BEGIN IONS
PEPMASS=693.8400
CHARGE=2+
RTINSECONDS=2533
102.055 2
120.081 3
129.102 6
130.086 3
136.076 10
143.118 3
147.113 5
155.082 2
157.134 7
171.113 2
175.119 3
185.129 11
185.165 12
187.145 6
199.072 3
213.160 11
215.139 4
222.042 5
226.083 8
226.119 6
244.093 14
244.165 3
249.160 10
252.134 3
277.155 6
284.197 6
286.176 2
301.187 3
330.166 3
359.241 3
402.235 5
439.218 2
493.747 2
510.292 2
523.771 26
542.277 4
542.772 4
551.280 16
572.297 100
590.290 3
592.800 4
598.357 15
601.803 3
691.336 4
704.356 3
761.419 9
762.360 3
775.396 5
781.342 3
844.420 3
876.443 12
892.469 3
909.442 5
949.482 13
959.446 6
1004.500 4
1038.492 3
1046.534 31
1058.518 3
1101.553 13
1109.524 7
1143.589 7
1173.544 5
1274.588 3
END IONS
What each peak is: 147.113 y1 +K, 244.165 y2 +P, 301.187 y3 +G, 402.235 y4 +T, 598.357 y6 +PV, 761.419 y7 +Y, 892.469 y8 +M, 949.482 y9 +G, 1046.534 y10 +P, 523.771 y10++, 1143.589 y11 +P, 572.297 y11++, 244.093 b2 +Q(deam)N, 129.102 y1-H2O, 130.086 y1-NH3, 226.083 b2-H2O, 102.055 a1, 155.082 internal PG, 252.134 internal PPG, 136.076 Imm-Y
ID: Q(deam)NPPGMYPVTGPK 0.80; or QN(deam)PPGMYPVTGPK 0.20
Source protein: Lipoma-preferred partner (LPP, Q93052); Species: Homo sapiens

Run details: Species sampled: Homo sapiens. Conditions of this sample: material: bladder tissue; method: LC-MS/MS, Q Exactive HF. The data were collected using HCD fragmentation.